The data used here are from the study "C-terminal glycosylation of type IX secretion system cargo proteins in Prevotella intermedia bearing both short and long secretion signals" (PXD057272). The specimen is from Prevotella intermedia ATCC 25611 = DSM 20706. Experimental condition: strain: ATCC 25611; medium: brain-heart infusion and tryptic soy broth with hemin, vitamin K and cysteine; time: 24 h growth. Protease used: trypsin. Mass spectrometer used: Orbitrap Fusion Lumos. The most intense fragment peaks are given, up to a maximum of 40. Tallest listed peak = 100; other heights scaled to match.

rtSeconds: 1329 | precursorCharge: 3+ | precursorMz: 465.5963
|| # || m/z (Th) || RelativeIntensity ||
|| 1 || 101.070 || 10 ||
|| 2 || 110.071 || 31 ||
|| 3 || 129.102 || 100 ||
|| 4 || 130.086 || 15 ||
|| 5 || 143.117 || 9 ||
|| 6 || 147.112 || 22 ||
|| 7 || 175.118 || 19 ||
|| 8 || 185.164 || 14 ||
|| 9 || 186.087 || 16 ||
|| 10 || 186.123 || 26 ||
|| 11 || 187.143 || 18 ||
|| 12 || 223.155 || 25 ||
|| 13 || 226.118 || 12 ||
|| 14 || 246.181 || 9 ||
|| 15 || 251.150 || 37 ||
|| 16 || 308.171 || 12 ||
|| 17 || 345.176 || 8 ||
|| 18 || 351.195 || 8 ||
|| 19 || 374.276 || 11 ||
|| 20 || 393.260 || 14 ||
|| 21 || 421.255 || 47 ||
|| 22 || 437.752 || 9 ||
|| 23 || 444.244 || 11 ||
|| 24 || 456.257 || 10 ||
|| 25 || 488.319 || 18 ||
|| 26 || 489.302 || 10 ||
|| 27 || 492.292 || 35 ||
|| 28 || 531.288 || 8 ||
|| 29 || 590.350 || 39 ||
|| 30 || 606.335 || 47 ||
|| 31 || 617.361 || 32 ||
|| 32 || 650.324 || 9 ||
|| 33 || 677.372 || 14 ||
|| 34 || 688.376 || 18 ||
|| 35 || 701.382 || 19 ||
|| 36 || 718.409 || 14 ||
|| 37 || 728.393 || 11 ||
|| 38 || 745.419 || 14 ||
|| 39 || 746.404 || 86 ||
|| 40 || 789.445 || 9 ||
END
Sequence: HLGIANAQTDKVK (prob. 0.99)
PTMs: none
Precursor mass error: -0.5 ppm
Intensity explained: 64%
Bonds covered: 11 of 12
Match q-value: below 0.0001
Protein: Glycosyl transferase (CLI71_10535, A0A2A6EDB5)
Taxon: Prevotella intermedia
Residues the ladder does not order: H1-L2
Fragment matches:
* 101.070 = imm. Q
* 110.071 = imm. H
* 129.102 = y1-18
* 130.086 = y1-17
* 147.112 = y1
* 186.087 = int. AN
* 223.155 = a2
* 246.181 = y2
* 251.150 = b2
* 308.171 = b3
* 345.176 = int. TDK
* 351.195 = y6-17^2
* 374.276 = y3
* 393.260 = a4
* 421.255 = b4
* 444.244 = int. TDKV
* 489.302 = y4
* 492.292 = b5
* 590.350 = y5
* 606.335 = b6
* 677.372 = b7
* 701.382 = y6-17
* 718.409 = y6
* 789.445 = y7